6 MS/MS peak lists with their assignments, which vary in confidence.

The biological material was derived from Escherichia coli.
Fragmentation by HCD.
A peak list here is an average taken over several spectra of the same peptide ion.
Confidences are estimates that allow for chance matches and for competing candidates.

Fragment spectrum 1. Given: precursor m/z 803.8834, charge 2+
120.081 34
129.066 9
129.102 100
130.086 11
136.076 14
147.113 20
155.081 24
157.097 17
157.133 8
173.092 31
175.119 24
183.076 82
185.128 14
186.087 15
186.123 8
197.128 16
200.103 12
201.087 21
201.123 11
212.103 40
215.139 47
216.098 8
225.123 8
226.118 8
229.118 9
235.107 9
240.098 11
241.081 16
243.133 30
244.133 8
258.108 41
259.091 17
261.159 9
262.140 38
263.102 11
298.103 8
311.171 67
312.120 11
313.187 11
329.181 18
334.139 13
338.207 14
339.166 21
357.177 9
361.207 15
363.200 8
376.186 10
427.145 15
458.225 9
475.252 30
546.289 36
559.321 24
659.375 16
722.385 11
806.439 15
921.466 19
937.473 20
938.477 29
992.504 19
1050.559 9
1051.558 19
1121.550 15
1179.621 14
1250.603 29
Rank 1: EAGVQ[+0.9840]EADFLANVDK [99%]
Mods: deamidation on Q5
Elemental formula: C69H107N17O27
Calculated mass: 1605.7522 Da
Matched intensity: 60%
Protein: Bifunctional aldehyde-alcohol dehydrogenase AdhE (adhE, P0A9Q7)
Annotated peaks: 147.113: y1, 262.140: y2, 361.207: y3, 475.252: y4, 546.289: y5, 659.375: y6, 806.439: y7, 921.466: y8, 992.504: y9, 1121.550: y10, 201.087: b2, 258.108: b3, 357.177: b4, 129.102: y1-H2O, 130.086: y1-NH3, 244.133: y2-H2O, 458.225: y4-NH3, 183.076: b2-H2O, 240.098: b3-H2O, 339.166: b4-H2O, 173.092: a2, 329.181: a4, 129.066: int AG, 157.097: int GV, 157.133: int LA-CO, 185.128: int LA, 186.087: int AN, 201.123: int VQ[+0.9840]-CO, 229.118: int VQ[+0.9840], 235.107: int DF-CO, 241.081: int Q[+0.9840]E-H2O, 259.091: int Q[+0.9840]E, 261.159: int FL, 263.102: int DF, 334.139: int ADF, 376.186: int DFL, 120.081: imm. F

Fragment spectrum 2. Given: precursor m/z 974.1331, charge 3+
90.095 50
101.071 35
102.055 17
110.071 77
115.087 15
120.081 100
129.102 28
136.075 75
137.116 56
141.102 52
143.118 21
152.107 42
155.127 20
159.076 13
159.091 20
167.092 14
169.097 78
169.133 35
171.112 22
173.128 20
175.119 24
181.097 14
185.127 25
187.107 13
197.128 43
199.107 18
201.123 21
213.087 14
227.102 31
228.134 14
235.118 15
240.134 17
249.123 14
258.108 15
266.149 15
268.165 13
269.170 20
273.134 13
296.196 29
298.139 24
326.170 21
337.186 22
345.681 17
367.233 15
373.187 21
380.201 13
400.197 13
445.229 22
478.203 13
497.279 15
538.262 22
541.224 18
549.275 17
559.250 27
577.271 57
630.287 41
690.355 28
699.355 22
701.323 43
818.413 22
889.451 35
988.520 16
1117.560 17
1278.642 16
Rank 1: HGGPEVLQAVEF[+0.9840]TPADPAENEIQVENK[+0.9840] [90%]
Mods: deamidation on F12 and deamidation on K27
Elemental formula: C127H194N32O47
Calculated mass: 2919.3774 Da
Matched intensity: 32%
Protein: Quinone oxidoreductase 1 (qorA, P28304)
Annotated peaks: 478.203: b5, 577.271: b6, 690.355: b7, 345.681: b7++, 818.413: b8, 889.451: b9, 445.229: b9++, 988.520: b10, 1117.560: b11, 167.092: a2, 549.275: a6, 298.139: int PAE, 326.170: int PEV, 541.224: int PAENE, 101.071: imm. Q, 102.055: imm. E, 110.071: imm. H, 120.081: imm. F

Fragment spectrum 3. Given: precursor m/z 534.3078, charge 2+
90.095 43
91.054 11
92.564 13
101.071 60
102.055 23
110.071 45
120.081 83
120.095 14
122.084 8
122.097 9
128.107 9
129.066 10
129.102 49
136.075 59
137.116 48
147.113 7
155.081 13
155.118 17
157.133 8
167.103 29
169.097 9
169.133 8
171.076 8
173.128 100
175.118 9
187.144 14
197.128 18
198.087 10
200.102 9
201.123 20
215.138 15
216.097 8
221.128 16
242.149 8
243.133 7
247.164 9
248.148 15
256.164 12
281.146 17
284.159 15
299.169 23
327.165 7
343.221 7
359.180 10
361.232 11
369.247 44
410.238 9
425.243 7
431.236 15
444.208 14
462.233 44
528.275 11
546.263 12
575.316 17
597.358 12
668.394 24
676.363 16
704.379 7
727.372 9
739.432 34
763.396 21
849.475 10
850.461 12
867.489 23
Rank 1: TVQAALDIAR[+10.0083] [99%]
Mods: a heavy SILAC label on R10
Elemental formula: C39[13C]6H80N10[15N]4O15
Calculated mass: 1066.6010 Da
Matched intensity: 30%
Protein: Metalloprotease PmbA (pmbA, P0AFK0)
Annotated peaks: 256.164: y2, 369.247: y3, 597.358: y5, 668.394: y6, 739.432: y7, 867.489: y8, 201.123: b2, 849.475: y8-H2O, 850.461: y8-NH3, 425.243: y8-H2O++, 173.128: a2, 299.169: int VQA, 101.071: imm. Q

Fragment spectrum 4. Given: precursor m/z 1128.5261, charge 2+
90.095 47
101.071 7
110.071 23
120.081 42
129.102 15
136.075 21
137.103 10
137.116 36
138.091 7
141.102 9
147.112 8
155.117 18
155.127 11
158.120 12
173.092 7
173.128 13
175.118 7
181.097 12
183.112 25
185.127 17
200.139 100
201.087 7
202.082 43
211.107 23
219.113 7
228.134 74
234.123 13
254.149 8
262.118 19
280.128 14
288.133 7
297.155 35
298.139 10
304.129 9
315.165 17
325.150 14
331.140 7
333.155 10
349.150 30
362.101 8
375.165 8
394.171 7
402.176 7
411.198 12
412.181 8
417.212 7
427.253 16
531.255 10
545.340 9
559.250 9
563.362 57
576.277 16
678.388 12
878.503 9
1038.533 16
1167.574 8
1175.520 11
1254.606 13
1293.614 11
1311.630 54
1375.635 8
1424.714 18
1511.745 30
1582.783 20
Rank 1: NLSNFASLGSQC[+58.0055]TVDR[+58.0055]ELK[+58.0055] [60%]
Annotated peaks: 228.134: b2, 315.165: b3, 576.277: b5, 211.107: b2-NH3, 297.155: b3-H2O, 298.139: b3-NH3, 411.198: b4-H2O, 412.181: b4-NH3, 559.250: b5-NH3, 200.139: a2, 331.140: int SNF-H2O, 333.155: int NFA, 349.150: int SNF, 101.071: imm. Q, 120.081: imm. F

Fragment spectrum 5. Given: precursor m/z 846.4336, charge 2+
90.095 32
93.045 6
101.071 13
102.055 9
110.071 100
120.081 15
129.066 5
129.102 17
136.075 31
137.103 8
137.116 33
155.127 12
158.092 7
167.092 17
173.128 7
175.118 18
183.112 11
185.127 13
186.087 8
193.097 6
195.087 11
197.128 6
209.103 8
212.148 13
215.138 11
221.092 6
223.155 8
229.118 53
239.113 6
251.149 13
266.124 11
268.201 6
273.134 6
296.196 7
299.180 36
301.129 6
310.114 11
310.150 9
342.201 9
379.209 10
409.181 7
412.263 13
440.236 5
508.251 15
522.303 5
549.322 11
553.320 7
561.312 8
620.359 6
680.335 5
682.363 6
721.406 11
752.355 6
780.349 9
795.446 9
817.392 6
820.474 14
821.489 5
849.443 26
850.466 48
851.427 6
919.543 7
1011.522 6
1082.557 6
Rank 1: VELEN[+0.9840]GHVVTAHISGK[+0.9840] [60%]
Annotated peaks: 229.118: b2, 342.201: b3, 780.349: b7, 795.446: y8-H2O, 752.355: a7, 310.114: int N[+0.9840]GH, 310.150: int TAH, 409.181: int N[+0.9840]GHV, 102.055: imm. E, 110.071: imm. H

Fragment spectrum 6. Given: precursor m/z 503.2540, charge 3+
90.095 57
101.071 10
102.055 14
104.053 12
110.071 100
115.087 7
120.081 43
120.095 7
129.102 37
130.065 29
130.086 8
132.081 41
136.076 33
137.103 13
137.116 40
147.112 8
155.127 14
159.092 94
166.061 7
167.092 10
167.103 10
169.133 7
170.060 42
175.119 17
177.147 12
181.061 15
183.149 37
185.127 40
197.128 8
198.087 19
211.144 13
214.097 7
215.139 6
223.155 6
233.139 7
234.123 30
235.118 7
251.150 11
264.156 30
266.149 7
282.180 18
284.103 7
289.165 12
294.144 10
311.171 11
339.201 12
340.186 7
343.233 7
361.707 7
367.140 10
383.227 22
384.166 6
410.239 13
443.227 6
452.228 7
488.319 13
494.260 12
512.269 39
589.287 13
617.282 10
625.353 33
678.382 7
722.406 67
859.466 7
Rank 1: WNM[+57.0215]LHPLETPR[+57.0215] [30%] / WNMLH[+57.0215]PLETPR[+57.0215] [20%] / WNMLHPLE[+57.0215]TPR[+57.0215] [5%]
The doubt is over which residue is modified.
Annotated peaks, assuming the first: 284.103: b2-NH3, 102.055: imm. E, 104.053: imm. M, 110.071: imm. H, 159.092: imm. W